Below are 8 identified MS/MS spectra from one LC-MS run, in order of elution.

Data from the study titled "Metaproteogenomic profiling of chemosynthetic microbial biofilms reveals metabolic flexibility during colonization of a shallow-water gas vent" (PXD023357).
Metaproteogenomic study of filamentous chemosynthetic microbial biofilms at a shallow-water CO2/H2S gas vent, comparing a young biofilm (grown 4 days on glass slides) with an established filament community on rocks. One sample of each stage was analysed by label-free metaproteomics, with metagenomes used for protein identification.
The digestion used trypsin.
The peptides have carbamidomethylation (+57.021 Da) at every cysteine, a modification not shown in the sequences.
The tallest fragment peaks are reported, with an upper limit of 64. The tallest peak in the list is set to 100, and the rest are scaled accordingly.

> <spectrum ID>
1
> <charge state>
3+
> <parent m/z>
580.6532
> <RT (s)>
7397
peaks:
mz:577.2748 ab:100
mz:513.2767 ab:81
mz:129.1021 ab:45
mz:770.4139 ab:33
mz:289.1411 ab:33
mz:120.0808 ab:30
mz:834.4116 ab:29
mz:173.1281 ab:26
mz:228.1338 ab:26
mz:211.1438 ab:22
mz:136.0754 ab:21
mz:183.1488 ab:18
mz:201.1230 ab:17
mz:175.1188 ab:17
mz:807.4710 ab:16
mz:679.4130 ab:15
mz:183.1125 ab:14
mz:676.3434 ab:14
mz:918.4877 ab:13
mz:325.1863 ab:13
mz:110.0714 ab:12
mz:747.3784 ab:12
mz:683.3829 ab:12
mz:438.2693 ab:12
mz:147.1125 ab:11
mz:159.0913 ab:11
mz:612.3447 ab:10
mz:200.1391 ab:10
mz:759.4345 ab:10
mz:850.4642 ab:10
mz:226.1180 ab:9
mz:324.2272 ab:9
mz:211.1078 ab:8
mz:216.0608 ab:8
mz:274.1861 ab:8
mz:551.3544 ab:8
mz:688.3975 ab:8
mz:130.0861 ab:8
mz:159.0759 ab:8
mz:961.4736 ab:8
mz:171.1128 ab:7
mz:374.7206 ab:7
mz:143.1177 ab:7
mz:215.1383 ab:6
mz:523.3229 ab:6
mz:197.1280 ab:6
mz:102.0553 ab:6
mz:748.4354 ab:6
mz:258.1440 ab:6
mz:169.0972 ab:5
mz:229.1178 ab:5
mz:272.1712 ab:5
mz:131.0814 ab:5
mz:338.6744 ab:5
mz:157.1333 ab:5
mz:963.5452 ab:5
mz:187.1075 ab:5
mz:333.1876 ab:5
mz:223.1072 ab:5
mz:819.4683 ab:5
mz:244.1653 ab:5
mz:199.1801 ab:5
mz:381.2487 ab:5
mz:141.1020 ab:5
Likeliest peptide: INPLIGAAGVSAVPM[Oxidation]SAR
Assignment confidence: near certain
Formula: C75H130N22O23S
Explained intensity: 53%
Bonds covered: 12 of 17
Fragment assignments:
175.1188: y1
333.1876: y3
577.2748: y5
289.1411: y5(2+)
676.3434: y6
338.6744: y6(2+)
747.3784: y7
834.4116: y8
228.1338: b2
325.1863: b3
438.2693: b4
551.3544: b5
679.4130: b7
807.4710: b9
513.2767: y5-CH4SO
612.3447: y6-CH4SO
683.3829: y7-CH4SO
770.4139: y8-CH4SO
211.1078: b2-NH3
200.1391: a2
258.1440: int VSA
324.2272: int PLI
381.2487: int PLIG
523.3229: int PLIGAA

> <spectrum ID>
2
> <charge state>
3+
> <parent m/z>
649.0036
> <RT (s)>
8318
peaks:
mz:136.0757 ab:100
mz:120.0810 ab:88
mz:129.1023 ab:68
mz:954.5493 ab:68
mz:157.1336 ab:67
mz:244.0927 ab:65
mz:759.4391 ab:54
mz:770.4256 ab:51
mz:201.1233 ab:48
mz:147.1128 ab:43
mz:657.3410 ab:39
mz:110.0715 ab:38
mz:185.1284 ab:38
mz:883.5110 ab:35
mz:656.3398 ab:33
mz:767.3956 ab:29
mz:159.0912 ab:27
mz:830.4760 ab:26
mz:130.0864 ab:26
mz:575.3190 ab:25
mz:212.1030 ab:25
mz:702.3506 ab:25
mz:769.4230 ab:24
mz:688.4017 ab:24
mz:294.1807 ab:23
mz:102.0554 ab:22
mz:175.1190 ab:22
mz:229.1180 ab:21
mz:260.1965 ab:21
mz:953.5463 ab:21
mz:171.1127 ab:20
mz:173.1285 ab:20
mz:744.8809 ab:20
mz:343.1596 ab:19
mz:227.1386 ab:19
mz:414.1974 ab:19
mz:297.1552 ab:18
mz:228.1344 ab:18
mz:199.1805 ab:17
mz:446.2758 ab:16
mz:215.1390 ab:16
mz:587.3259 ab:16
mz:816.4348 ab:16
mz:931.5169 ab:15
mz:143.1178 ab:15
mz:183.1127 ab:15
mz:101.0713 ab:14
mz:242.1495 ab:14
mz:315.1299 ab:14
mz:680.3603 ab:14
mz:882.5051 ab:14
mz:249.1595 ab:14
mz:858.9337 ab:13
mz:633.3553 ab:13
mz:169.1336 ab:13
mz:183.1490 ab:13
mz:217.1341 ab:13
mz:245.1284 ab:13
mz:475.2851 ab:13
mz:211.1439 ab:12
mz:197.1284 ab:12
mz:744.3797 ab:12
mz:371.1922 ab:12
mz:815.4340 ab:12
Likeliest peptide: ALGQADITEDTAAIEWIK
Assignment confidence: near certain
Formula: C86H137N21O30
Explained intensity: 30%
Bonds covered: 10 of 17
Fragment assignments:
147.1128: y1
260.1965: y2
446.2758: y3
575.3190: y4
688.4017: y5
759.4391: y6
830.4760: y7
931.5169: y8
185.1284: b2
242.1495: b3
129.1023: y1-H2O
130.0864: y1-NH3
157.1336: a2
315.1299: int QAD
101.0713: Q immonium
102.0554: E immonium
159.0912: W immonium

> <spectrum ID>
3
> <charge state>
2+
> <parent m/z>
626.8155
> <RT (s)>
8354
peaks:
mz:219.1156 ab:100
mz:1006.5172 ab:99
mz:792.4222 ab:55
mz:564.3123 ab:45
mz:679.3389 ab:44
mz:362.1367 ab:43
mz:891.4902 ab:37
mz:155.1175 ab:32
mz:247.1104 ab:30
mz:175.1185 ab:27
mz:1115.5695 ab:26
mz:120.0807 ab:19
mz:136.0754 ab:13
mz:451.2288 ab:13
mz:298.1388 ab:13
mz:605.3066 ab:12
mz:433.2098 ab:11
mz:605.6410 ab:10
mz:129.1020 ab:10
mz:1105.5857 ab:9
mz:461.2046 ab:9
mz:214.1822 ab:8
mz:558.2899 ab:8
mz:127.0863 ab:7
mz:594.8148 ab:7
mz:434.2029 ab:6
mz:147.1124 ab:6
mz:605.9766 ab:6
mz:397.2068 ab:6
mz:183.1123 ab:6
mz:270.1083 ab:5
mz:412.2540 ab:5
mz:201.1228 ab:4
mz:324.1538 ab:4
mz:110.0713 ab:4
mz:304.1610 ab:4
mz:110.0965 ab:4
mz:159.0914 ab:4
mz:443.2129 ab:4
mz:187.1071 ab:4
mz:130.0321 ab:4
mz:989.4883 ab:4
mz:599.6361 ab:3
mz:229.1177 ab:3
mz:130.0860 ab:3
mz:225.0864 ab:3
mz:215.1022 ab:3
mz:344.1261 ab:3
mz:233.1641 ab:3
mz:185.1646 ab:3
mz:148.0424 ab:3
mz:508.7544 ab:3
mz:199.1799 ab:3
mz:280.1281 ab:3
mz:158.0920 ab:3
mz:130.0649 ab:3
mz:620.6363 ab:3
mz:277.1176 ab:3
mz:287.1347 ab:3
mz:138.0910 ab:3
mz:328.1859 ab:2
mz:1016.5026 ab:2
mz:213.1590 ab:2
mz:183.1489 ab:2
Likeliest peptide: M[Oxidation]VDVIDIFER
Assignment confidence: near certain
Formula: C55H89N13O18S
Explained intensity: 75%
Bonds covered: 9 of 9
Fragment assignments:
175.1185: y1
304.1610: y2
451.2288: y3
564.3123: y4
679.3389: y5
792.4222: y6
891.4902: y7
1006.5172: y8
1105.5857: y9
247.1104: b2
362.1367: b3
461.2046: b4
158.0920: y1-NH3
287.1347: y2-NH3
434.2029: y3-NH3
989.4883: y8-NH3
183.1123: b2-CH4SO
298.1388: b3-CH4SO
344.1261: b3-H2O
397.2068: b4-CH4SO
219.1156: a2
433.2098: a4
594.8148: precursor-CH4SO(2+)
185.1646: int VI-CO
187.1071: int VD-CO
201.1228: int ID-CO
213.1590: int VI
215.1022: int VD
229.1177: int ID
277.1176: int FE
328.1859: int DVI
443.2129: int DVID
120.0807: F immonium

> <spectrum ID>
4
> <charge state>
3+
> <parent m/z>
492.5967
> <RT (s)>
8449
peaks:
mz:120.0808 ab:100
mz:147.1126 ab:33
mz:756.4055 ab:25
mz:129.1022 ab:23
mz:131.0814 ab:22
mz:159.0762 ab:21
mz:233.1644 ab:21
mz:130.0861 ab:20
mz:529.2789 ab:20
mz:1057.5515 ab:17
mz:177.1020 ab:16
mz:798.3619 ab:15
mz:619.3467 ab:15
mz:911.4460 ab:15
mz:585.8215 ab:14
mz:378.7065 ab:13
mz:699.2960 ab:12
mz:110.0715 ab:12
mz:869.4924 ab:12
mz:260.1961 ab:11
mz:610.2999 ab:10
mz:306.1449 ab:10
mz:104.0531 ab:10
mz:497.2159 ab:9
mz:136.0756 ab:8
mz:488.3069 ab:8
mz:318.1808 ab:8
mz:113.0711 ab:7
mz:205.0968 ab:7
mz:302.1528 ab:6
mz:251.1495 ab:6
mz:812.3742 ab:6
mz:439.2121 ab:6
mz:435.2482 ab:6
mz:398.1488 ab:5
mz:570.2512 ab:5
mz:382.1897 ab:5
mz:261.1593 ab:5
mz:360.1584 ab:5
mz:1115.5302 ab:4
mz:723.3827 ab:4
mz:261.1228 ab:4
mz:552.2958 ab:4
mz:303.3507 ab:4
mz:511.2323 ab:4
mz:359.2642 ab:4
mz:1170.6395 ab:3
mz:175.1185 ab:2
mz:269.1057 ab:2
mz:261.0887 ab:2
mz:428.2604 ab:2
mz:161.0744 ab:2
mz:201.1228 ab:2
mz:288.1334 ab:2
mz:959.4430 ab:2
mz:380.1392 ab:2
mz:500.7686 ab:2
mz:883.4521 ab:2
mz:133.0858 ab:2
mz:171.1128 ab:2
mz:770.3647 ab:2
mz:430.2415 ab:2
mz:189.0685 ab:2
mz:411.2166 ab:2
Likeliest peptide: TGFLGMLHMEVIK
Assignment confidence: near certain
Formula: C67H110N16O17S2
Explained intensity: 81%
Bonds covered: 11 of 12
Fragment assignments:
147.1126: y1
260.1961: y2
359.2642: y3
488.3069: y4
619.3467: y5
756.4055: y6
378.7065: y6(2+)
869.4924: y7
435.2482: y7(2+)
500.7686: y8(2+)
1057.5515: y9
529.2789: y9(2+)
1170.6395: y10
585.8215: y10(2+)
159.0762: b2
306.1449: b3
129.1022: y1-H2O
130.0861: y1-NH3
288.1334: b3-H2O
131.0814: a2
161.0744: int GM-CO
171.1128: int LG
177.1020: int GF-CO
189.0685: int GM
205.0968: int GF
233.1644: int FL-CO
251.1495: int LH
261.0887: int ME
261.1593: int FL
269.1057: int HM
302.1528: int LGM
318.1808: int GFL
360.1584: int MEV
380.1392: int HME-H2O
382.1897: int MLH
398.1488: int HME
439.2121: int GMLH
497.2159: int HMEV
511.2323: int LHME
104.0531: M immonium
110.0715: H immonium
120.0808: F immonium

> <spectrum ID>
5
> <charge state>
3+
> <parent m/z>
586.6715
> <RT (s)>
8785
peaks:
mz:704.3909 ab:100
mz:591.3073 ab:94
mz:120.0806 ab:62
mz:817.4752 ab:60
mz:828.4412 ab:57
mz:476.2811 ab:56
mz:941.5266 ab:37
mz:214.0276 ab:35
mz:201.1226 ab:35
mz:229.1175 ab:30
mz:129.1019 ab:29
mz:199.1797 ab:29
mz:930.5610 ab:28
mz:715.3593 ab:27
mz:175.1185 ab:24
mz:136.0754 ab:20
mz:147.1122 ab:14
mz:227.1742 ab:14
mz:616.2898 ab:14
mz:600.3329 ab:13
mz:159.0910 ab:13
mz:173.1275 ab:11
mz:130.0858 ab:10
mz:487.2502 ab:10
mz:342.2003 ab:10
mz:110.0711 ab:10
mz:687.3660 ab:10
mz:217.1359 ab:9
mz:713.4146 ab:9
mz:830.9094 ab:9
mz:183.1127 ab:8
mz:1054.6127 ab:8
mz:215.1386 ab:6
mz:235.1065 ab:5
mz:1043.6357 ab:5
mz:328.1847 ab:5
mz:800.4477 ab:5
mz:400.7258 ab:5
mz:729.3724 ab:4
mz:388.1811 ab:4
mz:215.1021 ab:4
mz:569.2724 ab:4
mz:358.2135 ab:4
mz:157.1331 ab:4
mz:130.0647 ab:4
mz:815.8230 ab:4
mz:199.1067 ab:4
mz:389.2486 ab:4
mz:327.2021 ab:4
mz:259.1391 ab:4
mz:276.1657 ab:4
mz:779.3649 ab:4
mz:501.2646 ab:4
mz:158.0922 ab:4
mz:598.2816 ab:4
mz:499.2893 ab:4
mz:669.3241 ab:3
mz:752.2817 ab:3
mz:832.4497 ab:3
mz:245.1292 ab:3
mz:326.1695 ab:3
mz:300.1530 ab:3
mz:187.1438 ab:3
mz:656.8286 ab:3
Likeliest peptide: VESGKDVIILLDSITR
Assignment confidence: near certain
Formula: C77H136N20O26
Explained intensity: 68%
Bonds covered: 12 of 15
Fragment assignments:
175.1185: y1
276.1657: y2
389.2486: y3
476.2811: y4
591.3073: y5
704.3909: y6
817.4752: y7
930.5610: y8
1043.6357: y9
229.1175: b2
501.2646: b5
616.2898: b6
715.3593: b7
828.4412: b8
941.5266: b9
1054.6127: b10
158.0922: y1-NH3
259.1391: y2-NH3
687.3660: y6-NH3
800.4477: y7-NH3
400.7258: y7-NH3(2+)
713.4146: y13-NH3(2+)
598.2816: b6-H2O
201.1226: a2
187.1438: int IT-CO
199.1797: int II-CO
215.1021: int DV
215.1386: int IT
227.1742: int II
328.1847: int DVI
342.2003: int LLD
388.1811: int SGKD

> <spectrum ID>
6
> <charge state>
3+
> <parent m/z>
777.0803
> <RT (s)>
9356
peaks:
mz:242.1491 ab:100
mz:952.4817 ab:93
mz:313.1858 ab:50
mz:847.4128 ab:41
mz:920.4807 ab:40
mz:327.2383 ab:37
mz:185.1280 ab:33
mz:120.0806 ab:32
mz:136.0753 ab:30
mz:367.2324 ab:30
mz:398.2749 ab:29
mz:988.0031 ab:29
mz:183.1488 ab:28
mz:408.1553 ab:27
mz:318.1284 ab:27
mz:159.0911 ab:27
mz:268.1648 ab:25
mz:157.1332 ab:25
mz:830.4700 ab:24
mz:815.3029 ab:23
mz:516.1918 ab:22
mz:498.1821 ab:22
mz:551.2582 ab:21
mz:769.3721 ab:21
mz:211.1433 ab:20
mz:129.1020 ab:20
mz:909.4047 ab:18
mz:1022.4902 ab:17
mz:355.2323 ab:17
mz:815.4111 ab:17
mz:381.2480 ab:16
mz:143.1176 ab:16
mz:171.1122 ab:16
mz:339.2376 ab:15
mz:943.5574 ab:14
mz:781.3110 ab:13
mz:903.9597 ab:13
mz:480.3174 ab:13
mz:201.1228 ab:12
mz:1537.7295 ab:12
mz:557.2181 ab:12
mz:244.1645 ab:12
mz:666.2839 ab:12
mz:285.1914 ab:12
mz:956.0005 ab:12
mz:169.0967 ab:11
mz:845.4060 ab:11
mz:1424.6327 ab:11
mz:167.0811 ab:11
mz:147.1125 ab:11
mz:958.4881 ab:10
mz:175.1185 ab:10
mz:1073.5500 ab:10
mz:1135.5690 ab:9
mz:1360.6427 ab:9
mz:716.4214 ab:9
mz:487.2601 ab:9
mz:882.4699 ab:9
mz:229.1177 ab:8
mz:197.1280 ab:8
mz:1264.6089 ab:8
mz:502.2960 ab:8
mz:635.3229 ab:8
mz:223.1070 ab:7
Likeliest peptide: LAGLAPIGVICEIIKDDGTM[Oxidation]AR
Assignment confidence: near certain
Formula: C100H173N27O32S2
Explained intensity: 57%
Bonds covered: 15 of 21
Fragment assignments:
175.1185: y1
551.2582: y5
666.2839: y6
781.3110: y7
909.4047: y8
1022.4902: y9
1135.5690: y10
1264.6089: y11
1537.7295: y13
769.3721: y13(2+)
847.4128: y15(2+)
903.9597: y16(2+)
952.4817: y17(2+)
988.0031: y18(2+)
185.1280: b2
242.1491: b3
355.2323: b4
487.2601: y5-CH4SO
845.4060: y8-CH4SO
958.4881: y9-CH4SO
1360.6427: y12-CH4SO
815.4111: y15-CH4SO(2+)
920.4807: y17-CH4SO(2+)
956.0005: y18-CH4SO(2+)
157.1332: a2
327.2383: a4
268.1648: int PIG
313.1858: int AGLA
367.2324: int PIGV
480.3174: int PIGVI

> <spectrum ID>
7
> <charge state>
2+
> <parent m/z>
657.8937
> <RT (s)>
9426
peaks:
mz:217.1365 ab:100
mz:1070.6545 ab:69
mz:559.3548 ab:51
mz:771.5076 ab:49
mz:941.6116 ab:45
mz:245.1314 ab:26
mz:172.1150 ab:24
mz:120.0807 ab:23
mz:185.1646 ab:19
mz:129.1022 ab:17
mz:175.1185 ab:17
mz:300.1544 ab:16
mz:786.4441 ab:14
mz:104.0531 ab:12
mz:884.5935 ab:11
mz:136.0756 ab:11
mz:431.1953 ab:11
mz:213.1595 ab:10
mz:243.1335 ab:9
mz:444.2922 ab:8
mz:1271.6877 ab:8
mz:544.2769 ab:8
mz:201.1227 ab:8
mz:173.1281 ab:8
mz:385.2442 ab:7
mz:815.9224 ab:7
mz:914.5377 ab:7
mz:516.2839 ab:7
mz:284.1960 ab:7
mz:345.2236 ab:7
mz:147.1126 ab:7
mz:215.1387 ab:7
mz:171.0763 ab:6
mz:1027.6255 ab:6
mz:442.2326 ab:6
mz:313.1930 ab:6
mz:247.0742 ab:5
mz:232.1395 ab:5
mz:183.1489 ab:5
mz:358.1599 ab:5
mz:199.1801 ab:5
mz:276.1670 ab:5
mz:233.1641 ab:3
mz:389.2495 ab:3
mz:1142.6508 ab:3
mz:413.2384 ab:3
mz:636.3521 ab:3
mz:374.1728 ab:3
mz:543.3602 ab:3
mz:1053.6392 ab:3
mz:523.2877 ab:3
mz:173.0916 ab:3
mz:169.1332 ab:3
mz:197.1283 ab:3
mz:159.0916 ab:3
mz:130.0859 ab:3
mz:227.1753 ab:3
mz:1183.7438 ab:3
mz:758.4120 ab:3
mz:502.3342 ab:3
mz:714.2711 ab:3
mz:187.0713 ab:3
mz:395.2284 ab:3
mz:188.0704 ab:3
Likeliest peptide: MIEGLLVGLLTR
Assignment confidence: near certain
Formula: C59H107N15O16S
Explained intensity: 69%
Bonds covered: 10 of 11
Fragment assignments:
175.1185: y1
276.1670: y2
389.2495: y3
502.3342: y4
559.3548: y5
771.5076: y7
884.5935: y8
941.6116: y9
1070.6545: y10
1183.7438: y11
245.1314: b2
374.1728: b3
431.1953: b4
544.2769: b5
217.1365: a2
516.2839: a5
185.1646: int LV-CO
187.0713: int EG
197.1283: int LT-H2O
199.1801: int LL-CO
213.1595: int LV
215.1387: int LT
227.1753: int LL
243.1335: int IE
284.1960: int GLL
300.1544: int IEG
385.2442: int GLLT
413.2384: int IEGL
104.0531: M immonium

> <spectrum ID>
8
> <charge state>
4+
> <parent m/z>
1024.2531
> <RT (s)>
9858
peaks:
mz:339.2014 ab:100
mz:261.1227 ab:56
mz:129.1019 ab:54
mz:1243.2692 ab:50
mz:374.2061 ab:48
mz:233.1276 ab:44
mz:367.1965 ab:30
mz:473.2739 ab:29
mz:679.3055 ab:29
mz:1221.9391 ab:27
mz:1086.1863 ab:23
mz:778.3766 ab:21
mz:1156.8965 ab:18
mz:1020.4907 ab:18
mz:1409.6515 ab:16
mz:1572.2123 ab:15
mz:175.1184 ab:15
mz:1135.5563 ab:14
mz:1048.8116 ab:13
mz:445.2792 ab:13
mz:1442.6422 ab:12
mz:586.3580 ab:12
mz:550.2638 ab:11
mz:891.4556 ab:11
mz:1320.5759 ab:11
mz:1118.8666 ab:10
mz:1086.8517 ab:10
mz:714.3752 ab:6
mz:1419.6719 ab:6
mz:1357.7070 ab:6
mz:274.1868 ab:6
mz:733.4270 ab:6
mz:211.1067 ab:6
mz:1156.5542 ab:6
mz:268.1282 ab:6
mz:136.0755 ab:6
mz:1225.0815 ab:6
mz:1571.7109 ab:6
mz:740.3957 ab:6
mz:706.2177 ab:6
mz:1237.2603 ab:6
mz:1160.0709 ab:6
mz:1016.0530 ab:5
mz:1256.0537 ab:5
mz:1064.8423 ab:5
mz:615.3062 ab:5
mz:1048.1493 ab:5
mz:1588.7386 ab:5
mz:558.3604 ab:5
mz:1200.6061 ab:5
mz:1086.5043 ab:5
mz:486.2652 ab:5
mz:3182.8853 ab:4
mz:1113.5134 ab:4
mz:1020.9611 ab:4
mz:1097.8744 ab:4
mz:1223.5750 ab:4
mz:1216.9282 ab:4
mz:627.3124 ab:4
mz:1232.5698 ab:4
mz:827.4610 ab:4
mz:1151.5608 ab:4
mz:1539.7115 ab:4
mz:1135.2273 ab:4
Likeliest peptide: [Gln->pyro-Glu]-QVGVPYIVIFLNKEDQLDEEDKEEM[Oxidation]LELVEM[Oxidation]EVR
Assignment confidence: very likely
Formula: C180H285N41O63S2
Explained intensity: 59%
Bonds covered: 16 of 33
Fragment assignments:
175.1184: y1
274.1868: y2
550.2638: y4
679.3055: y5
778.3766: y6
891.4556: y7
1020.4907: y8
1409.6515: y11
1256.0537: y20(2+)
1320.5759: y21(2+)
1571.7109: y25(2+)
1048.1493: y25(3+)
1118.8666: y27(3+)
1156.5542: y28(3+)
1243.2692: y30(3+)
211.1067: b2
268.1282: b3
367.1965: b4
627.3124: b6
740.3957: b7
486.2652: y4-CH4SO
615.3062: y5-CH4SO
714.3752: y6-CH4SO
827.4610: y7-CH4SO
1539.7115: y25-CH4SO(2+)
339.2014: a4
374.2061: int PYI
473.2739: int VPYI
586.3580: int PYIVI
733.4270: int PYIVIF
136.0755: Y immonium
1156.8965: y28(3+) isotope
1572.2123: y25(2+) isotope